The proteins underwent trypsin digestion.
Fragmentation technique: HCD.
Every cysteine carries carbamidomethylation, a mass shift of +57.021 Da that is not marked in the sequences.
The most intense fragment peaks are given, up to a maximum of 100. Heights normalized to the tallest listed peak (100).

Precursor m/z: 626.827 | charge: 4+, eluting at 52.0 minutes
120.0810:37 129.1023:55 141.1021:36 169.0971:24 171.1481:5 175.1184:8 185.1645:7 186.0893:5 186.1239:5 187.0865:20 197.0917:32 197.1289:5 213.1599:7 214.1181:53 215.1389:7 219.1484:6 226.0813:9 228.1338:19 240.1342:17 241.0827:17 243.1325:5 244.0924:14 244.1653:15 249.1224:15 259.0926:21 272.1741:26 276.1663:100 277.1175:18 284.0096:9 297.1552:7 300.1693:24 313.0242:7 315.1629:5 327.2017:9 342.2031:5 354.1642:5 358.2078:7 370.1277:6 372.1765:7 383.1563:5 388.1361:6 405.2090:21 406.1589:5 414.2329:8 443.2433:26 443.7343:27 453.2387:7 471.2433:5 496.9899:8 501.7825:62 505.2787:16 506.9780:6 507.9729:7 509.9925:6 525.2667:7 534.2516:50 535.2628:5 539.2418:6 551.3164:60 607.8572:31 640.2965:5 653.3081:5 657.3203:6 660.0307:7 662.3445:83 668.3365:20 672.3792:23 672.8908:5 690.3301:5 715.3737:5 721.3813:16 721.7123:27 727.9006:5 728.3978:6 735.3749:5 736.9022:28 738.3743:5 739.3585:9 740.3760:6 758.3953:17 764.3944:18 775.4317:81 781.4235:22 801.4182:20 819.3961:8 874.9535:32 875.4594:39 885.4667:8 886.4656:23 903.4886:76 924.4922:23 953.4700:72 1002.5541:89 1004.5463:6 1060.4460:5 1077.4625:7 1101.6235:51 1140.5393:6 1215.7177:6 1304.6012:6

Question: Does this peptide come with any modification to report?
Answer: No, there is none to report.

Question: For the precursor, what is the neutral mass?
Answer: In daltons, 2503.279, from (m/z − 1.00728) × 4.

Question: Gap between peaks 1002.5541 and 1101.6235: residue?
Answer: A residue mass of 99.0684, that of valine (V), matches the observed gap of 99.0694.

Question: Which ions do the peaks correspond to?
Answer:
* 175.1184 = y(1)
* 276.1663 = y(2)
* 405.2090 = y(3)
* 534.2516 = y(4)
* 662.3445 = y(5)
* 775.4317 = y(6)
* 903.4886 = y(7)
* 1002.5541 = y(8)
* 501.7825 = y(8)^2+
* 1101.6235 = y(9)
* 551.3164 = y(9)^2+
* 607.8572 = y(10)^2+
* 672.3792 = y(11)^2+
* 736.9022 = y(12)^2+
* 874.9535 = y(14)^2+
* 924.4922 = y(15)^2+
* 721.3813 = y(18)^3+
* 764.3944 = y(19)^3+
* 214.1181 = b(2)
* 657.3203 = b(6)
* 886.4656 = y(7)-NH3
* 443.2433 = y(7)-H2O^2+
* 443.7343 = y(7)-NH3^2+
* 727.9006 = y(12)-H2O^2+
* 197.0917 = b(2)-NH3
* 383.1563 = b(4)-NH3
* 640.2965 = b(6)-NH3
* 738.3743 = b(7)-H2O
* 739.3585 = b(7)-NH3
* 186.1239 = a(2)
* 315.1629 = a(3)
* 185.1645 = internal-IV-CO
* 213.1599 = internal-IV
* 215.1389 = internal-EI-CO
* 226.0813 = internal-NE-H2O
* 228.1338 = internal-VQ
* 241.0827 = internal-EE-H2O
* 243.1325 = internal-EI
* 244.0924 = internal-NE
* 249.1224 = internal-FE-CO
* 259.0926 = internal-EE
* 277.1175 = internal-FE
* 327.2017 = internal-VVQ
* 342.2031 = internal-EIV
* 354.1642 = internal-EEI-H2O
* 372.1765 = internal-EEI
* 388.1361 = internal-EEE
* 406.1589 = internal-FEE
* 414.2329 = internal-GEKV
* 471.2433 = internal-EEIV
* 120.0810 = immonium F
* 721.7123 = y(18)^3+ iso1
* 728.3978 = y(12)-H2O^2+ iso1
* 875.4594 = y(14)^2+ iso1

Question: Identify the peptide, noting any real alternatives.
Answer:
1) VNEGEKVFEEEIVVQIKEETR - 99%

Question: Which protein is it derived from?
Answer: Radial spoke head protein 9 homolog (RSPH9, Q9H1X1), residues 119 to 139.

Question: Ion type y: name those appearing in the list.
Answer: y1, y2, y3, y4, y5, y6, y7, y8, y9, y10, y11, y12, y14, y15, y18 and y19.